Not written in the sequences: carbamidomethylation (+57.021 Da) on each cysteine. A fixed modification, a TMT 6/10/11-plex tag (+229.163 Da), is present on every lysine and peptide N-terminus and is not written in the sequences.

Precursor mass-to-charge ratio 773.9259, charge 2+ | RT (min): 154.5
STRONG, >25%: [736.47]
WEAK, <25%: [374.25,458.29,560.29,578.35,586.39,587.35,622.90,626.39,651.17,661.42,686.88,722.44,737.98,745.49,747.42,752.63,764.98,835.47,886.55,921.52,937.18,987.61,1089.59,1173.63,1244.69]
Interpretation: DIPAFLTWAQVG (confidence 99%)
PTMs: only the fixed ones
Chemical formula: C71[13C]4H112N15[15N]O19
Theoretical neutral mass: 1545.8394 Da
Error: -1.4 ppm
Explained intensity: 28%
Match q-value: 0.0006
From protein: Telomerase-binding protein EST1A (SMG6, Q86US8)
Position in protein: 1408-1419
Organism: Homo sapiens
Precursor neutral mass: 1545.837 Da
Order taken from the database: D1-I2, P3-A4, F5-L6, Q10-G12
Matched peaks:
mz,ion
374.25,y4+
560.29,y5+
661.42,y6+
1089.59,y10+
458.29,b2+
626.39,b4+
886.55,b6+
987.61,b7+
1173.63,b8+
1244.69,b9+
622.90,b9++

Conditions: The sample material stems from Homo sapiens. Experimental condition: fraction: 2. Proteolysis: trypsin. The fragmentation method was CID, and the measurements were made on Orbitrap Fusion Lumos. Expect fragment mass errors of up to 0.5 m/z.